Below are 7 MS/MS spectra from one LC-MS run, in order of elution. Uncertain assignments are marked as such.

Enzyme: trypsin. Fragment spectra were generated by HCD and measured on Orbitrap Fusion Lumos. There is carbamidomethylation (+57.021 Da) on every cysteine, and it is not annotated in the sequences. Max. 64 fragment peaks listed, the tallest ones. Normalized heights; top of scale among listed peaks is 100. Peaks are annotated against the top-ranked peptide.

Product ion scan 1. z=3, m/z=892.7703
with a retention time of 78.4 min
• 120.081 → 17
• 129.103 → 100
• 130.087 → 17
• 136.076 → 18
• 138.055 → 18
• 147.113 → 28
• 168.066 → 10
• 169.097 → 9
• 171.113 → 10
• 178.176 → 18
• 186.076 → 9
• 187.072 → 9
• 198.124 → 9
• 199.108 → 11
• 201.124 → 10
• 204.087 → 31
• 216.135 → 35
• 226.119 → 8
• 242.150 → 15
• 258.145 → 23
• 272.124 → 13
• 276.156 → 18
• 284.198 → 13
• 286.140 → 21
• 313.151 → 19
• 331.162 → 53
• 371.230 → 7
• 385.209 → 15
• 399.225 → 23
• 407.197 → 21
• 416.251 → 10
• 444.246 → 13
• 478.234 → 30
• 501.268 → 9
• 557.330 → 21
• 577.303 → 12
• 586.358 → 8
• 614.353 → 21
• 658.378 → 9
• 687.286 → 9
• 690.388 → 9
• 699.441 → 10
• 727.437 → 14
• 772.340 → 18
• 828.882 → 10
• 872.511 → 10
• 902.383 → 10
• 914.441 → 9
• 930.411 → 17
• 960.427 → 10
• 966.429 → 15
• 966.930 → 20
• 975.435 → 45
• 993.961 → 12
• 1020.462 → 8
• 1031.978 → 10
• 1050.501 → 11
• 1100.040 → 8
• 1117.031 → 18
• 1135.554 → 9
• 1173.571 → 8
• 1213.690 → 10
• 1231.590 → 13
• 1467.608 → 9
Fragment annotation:
m/z 129.103: y1-H2O+
m/z 331.162: b3+
m/z 975.435: y18++
m/z 216.135: b2+
m/z 478.234: y4+
m/z 147.113: y1+
m/z 399.225: int DIGL
m/z 258.145: y2-H2O+
m/z 614.353: b6+
m/z 407.197: y3+
m/z 286.140: int DIG
m/z 966.930: y18-NH3++
m/z 313.151: b3-H2O+
m/z 276.156: y2+
m/z 1117.031: y21++
m/z 130.087: y1-NH3+
m/z 966.429: y18-H2O++
m/z 727.437: b7+
m/z 444.246: b4+
m/z 284.198: int IGL
m/z 993.961: b19++
m/z 577.303: y5+
m/z 1050.501: b20++
m/z 199.108: b2-NH3+
m/z 699.441: a7+
m/z 1031.978: y19++
m/z 171.113: int IG
m/z 416.251: a4+
m/z 1467.608: y13+
m/z 198.124: b2-H2O+
m/z 169.097: int PA
m/z 501.268: b5+
m/z 1135.554: b22++
m/z 690.388: y6+
m/z 586.358: a6+
m/z 1173.571: y22++
m/z 1100.040: b21++
Putative peptide: SKDIGLIPAINSPGHMDAMLVAMEK plus a calcium ion in place of two protons (+37.947 Da), site not determined
Estimated confidence: highly likely

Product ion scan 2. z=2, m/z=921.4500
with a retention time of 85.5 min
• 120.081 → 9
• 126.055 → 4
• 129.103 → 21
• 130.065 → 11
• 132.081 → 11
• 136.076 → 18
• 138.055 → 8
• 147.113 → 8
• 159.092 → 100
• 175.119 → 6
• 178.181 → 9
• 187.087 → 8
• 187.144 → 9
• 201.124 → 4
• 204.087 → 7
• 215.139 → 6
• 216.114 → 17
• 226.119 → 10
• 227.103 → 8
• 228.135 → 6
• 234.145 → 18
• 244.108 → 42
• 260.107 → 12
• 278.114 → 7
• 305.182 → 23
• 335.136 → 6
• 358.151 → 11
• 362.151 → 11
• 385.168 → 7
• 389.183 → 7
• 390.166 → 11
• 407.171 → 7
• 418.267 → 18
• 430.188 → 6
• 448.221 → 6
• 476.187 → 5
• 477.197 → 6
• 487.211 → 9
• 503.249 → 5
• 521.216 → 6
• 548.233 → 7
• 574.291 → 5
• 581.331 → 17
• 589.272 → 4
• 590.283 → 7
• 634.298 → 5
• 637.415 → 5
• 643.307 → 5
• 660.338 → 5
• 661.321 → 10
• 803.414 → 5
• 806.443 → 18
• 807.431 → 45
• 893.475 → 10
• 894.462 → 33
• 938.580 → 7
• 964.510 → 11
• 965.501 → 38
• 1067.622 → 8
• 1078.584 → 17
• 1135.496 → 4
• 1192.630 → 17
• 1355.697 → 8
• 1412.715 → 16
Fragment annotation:
m/z 159.092: Imm-W
m/z 807.431: y7+
m/z 244.108: b2+
m/z 965.501: y9+
m/z 894.462: y8+
m/z 305.182: y3+
m/z 129.103: y1-H2O+
m/z 234.145: y2+
m/z 418.267: y4+
m/z 136.076: Imm-Y
m/z 1078.584: y10+
m/z 581.331: y5+
m/z 216.114: a2+
m/z 1192.630: y11+
m/z 1412.715: y13+
m/z 390.166: int PQ[Deamidated]Y
m/z 661.321: int PQ[Deamidated]YLAS
m/z 487.211: b4+
m/z 147.113: y1+
m/z 227.103: int PQ[Deamidated]
m/z 1355.697: y12+
m/z 278.114: int YN
m/z 407.171: int WGY
m/z 477.197: int SPQ[Deamidated]Y
m/z 521.216: int WGYN
m/z 430.188: b3+
m/z 335.136: int GYN
m/z 448.221: int GYNL
m/z 228.135: int NL
m/z 574.291: int PQ[Deamidated]YLA
m/z 503.249: int PQ[Deamidated]YL
Putative peptide: GWWGYNLASPQ[Deamidated]YLASK
Estimated confidence: highly likely

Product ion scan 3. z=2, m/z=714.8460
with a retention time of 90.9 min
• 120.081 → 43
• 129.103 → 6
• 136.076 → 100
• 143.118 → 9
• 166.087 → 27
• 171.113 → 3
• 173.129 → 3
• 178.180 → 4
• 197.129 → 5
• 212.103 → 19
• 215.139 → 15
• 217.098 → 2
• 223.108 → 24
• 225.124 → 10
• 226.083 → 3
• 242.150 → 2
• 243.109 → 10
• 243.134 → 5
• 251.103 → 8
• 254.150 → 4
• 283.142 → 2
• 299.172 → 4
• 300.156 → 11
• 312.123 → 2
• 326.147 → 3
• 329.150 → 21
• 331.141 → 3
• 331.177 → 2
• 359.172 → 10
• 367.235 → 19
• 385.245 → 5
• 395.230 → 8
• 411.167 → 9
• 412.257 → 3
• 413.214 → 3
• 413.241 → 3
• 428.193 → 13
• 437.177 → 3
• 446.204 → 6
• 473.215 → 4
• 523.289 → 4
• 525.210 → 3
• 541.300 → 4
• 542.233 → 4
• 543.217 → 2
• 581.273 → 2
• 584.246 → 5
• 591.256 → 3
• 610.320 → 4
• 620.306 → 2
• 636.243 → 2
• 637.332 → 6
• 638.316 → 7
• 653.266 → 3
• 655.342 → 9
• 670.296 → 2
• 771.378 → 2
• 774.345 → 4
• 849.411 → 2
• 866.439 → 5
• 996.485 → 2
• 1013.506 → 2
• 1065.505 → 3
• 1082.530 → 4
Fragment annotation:
m/z 136.076: Imm-Y
m/z 120.081: Imm-F
m/z 166.087: y1+
m/z 223.108: int SY-CO
m/z 329.150: y2+
m/z 212.103: int NP
m/z 215.139: a2+
m/z 300.156: b3+
m/z 225.124: b2-H2O+
m/z 359.172: int PNF
m/z 243.109: int QN
m/z 143.118: int LG-CO
m/z 655.342: b6+
m/z 395.230: b4-H2O+
m/z 251.103: int SY
m/z 638.316: b6-NH3+
m/z 637.332: b6-H2O+
m/z 446.204: int PNFS
m/z 385.245: a4+
m/z 866.439: b8+
m/z 243.134: b2+
m/z 541.300: b5+
m/z 774.345: y6+
m/z 1082.530: b10-H2O+
m/z 299.172: int GIQ
m/z 473.215: int NPNF
m/z 523.289: b5-H2O+
m/z 413.241: b4+
m/z 171.113: int LG
m/z 412.257: int LGIQ
m/z 326.147: int NPN
m/z 413.214: int GIQN
m/z 849.411: b8-NH3+
m/z 996.485: b9-NH3+
m/z 242.150: int IQ
m/z 1013.506: b9+
Putative peptide: ELGIQNPNFSYF
Estimated confidence: almost certain

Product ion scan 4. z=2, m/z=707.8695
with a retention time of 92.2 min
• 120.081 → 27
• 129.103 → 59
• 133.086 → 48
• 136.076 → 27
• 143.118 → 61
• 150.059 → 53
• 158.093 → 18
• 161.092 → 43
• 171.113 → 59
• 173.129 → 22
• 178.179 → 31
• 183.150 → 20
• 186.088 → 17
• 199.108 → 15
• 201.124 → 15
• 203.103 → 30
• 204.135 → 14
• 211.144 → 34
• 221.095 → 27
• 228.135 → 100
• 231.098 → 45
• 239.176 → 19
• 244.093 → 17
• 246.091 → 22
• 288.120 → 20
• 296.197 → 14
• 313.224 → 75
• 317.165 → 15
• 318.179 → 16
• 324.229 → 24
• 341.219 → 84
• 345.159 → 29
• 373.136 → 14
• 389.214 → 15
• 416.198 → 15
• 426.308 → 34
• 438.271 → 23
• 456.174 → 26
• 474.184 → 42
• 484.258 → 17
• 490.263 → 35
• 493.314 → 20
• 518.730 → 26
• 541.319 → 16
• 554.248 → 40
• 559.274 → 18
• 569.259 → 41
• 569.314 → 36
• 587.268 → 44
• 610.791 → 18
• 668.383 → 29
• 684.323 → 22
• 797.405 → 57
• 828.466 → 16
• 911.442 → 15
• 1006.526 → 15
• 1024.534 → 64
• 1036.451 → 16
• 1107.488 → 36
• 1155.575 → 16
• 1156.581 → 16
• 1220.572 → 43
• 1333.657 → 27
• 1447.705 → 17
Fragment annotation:
m/z 228.135: int IGG
m/z 341.219: int IIGG
m/z 1024.534: b11+
m/z 797.405: b8+
m/z 231.098: b2+
m/z 587.268: b6+
m/z 161.092: y2+
m/z 474.184: b5+
m/z 569.259: b6-H2O+
m/z 569.314: int PIIGGM
m/z 203.103: a2+
m/z 345.159: int GGMV
m/z 456.174: b5-H2O+
m/z 324.229: int IPI
m/z 438.271: int PIIGG
m/z 684.323: b7+
m/z 246.091: int GGM
m/z 288.120: b3+
m/z 559.274: a6+
m/z 244.093: int GAD
m/z 828.466: y9+
m/z 1156.581: b12+ 13C
m/z 1155.575: b12+
m/z 1006.526: b11-H2O+
m/z 373.136: int EGAD
Putative peptide: TEGADIPIIGGMVAA
Estimated confidence: almost certain

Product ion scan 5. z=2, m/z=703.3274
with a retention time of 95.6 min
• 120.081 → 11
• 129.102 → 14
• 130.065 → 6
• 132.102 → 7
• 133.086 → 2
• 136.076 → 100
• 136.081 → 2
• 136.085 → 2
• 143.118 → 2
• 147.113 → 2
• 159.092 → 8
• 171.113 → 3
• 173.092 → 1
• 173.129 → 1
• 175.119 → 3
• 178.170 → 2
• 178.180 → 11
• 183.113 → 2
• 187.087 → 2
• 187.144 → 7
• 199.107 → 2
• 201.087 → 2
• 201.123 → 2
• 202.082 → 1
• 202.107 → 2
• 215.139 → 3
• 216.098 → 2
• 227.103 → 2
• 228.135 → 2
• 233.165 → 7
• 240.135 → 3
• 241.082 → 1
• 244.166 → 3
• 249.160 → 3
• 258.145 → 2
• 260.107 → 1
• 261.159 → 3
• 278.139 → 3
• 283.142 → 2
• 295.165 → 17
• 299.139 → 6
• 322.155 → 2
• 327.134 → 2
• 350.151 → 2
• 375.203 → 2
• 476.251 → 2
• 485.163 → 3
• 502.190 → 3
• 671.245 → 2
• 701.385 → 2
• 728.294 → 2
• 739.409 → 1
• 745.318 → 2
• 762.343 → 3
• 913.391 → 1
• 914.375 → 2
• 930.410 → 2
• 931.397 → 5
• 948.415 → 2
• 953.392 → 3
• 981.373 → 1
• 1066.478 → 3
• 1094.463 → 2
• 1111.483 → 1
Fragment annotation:
m/z 136.076: Imm-Y
m/z 295.165: y2+
m/z 120.081: Imm-F
m/z 159.092: Imm-W
m/z 233.165: a2+
m/z 132.102: y1+
m/z 299.139: int YY-CO
m/z 931.397: b8-NH3+
m/z 261.159: b2+
m/z 762.343: b7+
m/z 375.203: b3+
m/z 350.151: int WY
m/z 322.155: int WY-CO
m/z 216.098: int NT
m/z 327.134: int YY
m/z 745.318: b7-NH3+
m/z 476.251: b4+
m/z 1094.463: b9-NH3+
m/z 948.415: b8+
m/z 228.135: int LN
m/z 1111.483: b9+
Putative peptide: FLNTNGDWYYI
Estimated confidence: almost certain

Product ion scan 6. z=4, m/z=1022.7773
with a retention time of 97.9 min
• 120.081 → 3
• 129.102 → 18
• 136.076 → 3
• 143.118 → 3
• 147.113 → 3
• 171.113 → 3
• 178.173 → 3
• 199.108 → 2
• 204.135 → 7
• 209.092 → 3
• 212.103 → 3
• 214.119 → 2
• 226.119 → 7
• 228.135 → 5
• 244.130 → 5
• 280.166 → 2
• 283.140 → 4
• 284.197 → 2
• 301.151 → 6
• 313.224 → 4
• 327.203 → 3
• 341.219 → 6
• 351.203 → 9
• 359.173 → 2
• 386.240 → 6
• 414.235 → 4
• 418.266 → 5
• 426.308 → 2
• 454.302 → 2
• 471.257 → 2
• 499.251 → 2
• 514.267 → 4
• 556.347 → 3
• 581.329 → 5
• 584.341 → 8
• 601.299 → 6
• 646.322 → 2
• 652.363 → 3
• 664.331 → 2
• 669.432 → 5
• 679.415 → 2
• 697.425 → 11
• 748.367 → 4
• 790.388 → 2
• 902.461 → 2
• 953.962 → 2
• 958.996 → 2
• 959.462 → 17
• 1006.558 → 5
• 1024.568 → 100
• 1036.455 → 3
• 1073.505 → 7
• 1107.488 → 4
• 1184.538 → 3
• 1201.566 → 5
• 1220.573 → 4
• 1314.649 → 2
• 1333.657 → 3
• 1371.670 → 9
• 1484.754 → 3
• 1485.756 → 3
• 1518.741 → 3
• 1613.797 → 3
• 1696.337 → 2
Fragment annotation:
m/z 129.102: y1-H2O+
m/z 959.462: y8+
m/z 697.425: b7+
m/z 1371.670: y12+
m/z 351.203: y3+
m/z 584.341: b6+
m/z 1073.505: y9+
m/z 226.119: b2-H2O+
m/z 204.135: y2+
m/z 386.240: a4+
m/z 601.299: y5+
m/z 341.219: int GIGL
m/z 301.151: b3+
m/z 669.432: a7+
m/z 244.130: b2+
m/z 1201.566: y10+
m/z 228.135: int GIG
m/z 283.140: b3-H2O+
m/z 514.267: y4+
m/z 414.235: b4+
m/z 748.367: y6+
m/z 1184.538: y10-NH3+
m/z 1485.756: y13+ 13C
m/z 120.081: Imm-F
m/z 1613.797: y14+
m/z 1484.754: y13+
m/z 136.076: Imm-Y
m/z 556.347: a6+
m/z 147.113: y1+
m/z 471.257: b5+
m/z 199.108: b4-NH3++
m/z 679.415: b7-H2O+
m/z 284.197: int IGL
m/z 902.461: b18++
m/z 499.251: int PTVNS
m/z 1314.649: y11+
m/z 958.996: b19++
m/z 359.173: int PNF
m/z 1696.337: y31++
Putative peptide: DKGIGLIPTVNSPGHMDAILN[Deamidated]AMKELGIQNPNFSYFGK
Estimated confidence: about even
Competing matches: DKGIGLIPTVNSPGHMDAILNAMKELGIQNPNFSYFGK via the M+1 peak [less likely]

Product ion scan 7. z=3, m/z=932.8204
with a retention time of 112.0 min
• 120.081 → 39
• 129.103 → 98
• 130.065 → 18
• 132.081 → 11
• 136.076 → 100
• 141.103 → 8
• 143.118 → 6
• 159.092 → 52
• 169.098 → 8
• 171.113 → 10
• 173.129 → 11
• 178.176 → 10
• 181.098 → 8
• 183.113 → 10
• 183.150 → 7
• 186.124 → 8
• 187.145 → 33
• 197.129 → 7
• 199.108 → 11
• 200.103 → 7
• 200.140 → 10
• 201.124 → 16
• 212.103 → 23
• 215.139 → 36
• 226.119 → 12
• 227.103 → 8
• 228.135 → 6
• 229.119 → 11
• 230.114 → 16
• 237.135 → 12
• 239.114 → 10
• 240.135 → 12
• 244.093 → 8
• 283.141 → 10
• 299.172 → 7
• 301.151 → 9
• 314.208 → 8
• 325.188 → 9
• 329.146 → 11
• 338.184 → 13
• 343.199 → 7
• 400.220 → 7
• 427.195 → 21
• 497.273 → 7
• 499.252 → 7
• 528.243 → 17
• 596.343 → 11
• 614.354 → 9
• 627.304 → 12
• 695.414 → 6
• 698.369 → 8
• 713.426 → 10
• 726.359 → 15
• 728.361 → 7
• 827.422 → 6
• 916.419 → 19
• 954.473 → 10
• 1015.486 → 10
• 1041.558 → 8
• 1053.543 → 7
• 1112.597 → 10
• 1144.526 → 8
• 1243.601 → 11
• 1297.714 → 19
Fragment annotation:
m/z 215.139: b2+
m/z 187.145: a2+
m/z 427.195: y4+
m/z 916.419: y9+
m/z 528.243: y5+
m/z 338.184: int VTH
m/z 596.343: b6-H2O+
m/z 329.146: int AQE
m/z 1243.601: y12+
m/z 1015.486: y10+
m/z 1112.597: b11+
m/z 283.141: int VNS-H2O
m/z 713.426: b7+
m/z 614.354: b6+
m/z 301.151: int VNS
m/z 325.188: int TQI-H2O
m/z 1041.558: b10+
m/z 1144.526: y11+
m/z 314.208: b3+
m/z 299.172: int VAQ
m/z 343.199: int TQI
m/z 197.129: b2-H2O+
m/z 400.220: int VNSV
m/z 497.273: b5-H2O+
m/z 695.414: b7-H2O+
Putative peptide: TLVNSVVAQEAVTQIVEVGTMVTHVGD
Estimated confidence: almost certain